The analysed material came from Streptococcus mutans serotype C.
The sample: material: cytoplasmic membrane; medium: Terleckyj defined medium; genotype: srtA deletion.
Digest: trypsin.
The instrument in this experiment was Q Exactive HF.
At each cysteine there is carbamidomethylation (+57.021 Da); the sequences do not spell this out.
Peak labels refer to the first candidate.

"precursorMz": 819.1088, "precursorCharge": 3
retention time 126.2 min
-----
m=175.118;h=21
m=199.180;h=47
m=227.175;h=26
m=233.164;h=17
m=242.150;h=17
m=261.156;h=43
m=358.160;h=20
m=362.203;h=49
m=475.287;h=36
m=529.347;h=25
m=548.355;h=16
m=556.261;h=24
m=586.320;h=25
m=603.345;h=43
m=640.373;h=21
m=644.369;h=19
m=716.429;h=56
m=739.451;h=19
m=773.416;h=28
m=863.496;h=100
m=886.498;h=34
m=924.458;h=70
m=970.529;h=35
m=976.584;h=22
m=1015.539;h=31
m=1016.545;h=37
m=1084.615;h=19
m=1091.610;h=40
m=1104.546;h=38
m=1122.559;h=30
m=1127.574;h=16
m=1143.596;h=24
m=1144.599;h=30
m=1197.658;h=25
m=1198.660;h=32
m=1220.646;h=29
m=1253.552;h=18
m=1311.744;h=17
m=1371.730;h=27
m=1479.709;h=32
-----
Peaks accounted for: 261.156 -> y(3) +GGK; 362.203 -> y(4) +T; 475.287 -> y(5) +L; 603.345 -> y(6) +Q; 716.429 -> y(7) +I; 863.496 -> y(8) +F; 976.584 -> y(9) +I; 1091.610 -> y(10) +D; 1220.646 -> y(11) +E; 227.175 -> b(2) +II; 548.355 -> b(5) +AIH; 924.458 -> b(8) +SCE; 1122.559 -> b(10) +PT; 1479.709 -> b(13) +LED; 586.320 -> y(6)-NH3; 1104.546 -> b(10)-H2O; 199.180 -> a(2); 242.150 -> int(IQ); 358.160 -> int(LED); 556.261 -> int(PTLED)
Interpretation: IIAIHSCEPTLEDIFIQLTGGK [probable]
Calculated mass: 2454.2828 Da
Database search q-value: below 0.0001
Protein's organism: Streptococcus mutans
Observed mass: 2454.305 Da
Order taken from the database: A3-H5, S6-E8, P9-T10, G20-K22